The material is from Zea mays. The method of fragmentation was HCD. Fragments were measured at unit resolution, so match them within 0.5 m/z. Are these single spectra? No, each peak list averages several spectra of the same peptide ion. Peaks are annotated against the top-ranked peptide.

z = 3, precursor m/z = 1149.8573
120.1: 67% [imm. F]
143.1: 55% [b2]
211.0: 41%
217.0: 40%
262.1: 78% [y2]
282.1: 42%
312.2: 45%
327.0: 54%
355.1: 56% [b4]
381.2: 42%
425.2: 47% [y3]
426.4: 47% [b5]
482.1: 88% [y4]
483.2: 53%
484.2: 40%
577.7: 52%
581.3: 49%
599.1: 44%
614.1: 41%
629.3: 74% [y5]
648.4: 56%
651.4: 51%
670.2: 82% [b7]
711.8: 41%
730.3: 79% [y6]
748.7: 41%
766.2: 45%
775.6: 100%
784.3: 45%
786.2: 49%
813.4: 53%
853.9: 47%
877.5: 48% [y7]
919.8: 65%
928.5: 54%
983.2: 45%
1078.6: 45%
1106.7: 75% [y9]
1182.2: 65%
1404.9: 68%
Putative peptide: AALVADEIAEQ[Deamidated]AEFFSFGTN[Deamidated]DLTQM[Oxidation]TFGYSR (confidence 80%); alternatively AALVADEIAEQAEFFSFGTN[Deamidated]DLTQ[Deamidated]M[Oxidation]TFGYSR (confidence 5%)